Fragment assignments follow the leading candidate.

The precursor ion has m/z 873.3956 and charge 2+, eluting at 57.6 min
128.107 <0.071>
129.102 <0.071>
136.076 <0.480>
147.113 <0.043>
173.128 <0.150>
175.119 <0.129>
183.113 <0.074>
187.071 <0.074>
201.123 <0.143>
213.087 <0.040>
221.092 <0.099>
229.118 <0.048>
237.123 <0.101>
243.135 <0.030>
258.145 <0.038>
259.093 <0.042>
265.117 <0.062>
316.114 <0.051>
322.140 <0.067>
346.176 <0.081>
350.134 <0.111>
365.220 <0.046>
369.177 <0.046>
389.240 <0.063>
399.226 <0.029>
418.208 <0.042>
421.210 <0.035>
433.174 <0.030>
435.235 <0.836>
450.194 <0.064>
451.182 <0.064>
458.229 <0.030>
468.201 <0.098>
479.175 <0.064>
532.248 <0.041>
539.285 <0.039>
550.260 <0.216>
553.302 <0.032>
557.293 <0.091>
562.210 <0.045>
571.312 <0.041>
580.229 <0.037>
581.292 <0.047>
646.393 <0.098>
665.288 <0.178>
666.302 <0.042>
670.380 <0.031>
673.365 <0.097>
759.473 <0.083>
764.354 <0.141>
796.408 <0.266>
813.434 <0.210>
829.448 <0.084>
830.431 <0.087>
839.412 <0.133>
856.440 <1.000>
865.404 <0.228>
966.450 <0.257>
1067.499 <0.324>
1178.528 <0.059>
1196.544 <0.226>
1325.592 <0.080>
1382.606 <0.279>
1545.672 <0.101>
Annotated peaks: none made
Candidate sequences: none found
Observed mass: 1744.777 Da

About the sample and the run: Proteins were cut into peptides with trypsin. The measurements used Q Exactive Plus as the mass spectrometer and HCD for fragmentation.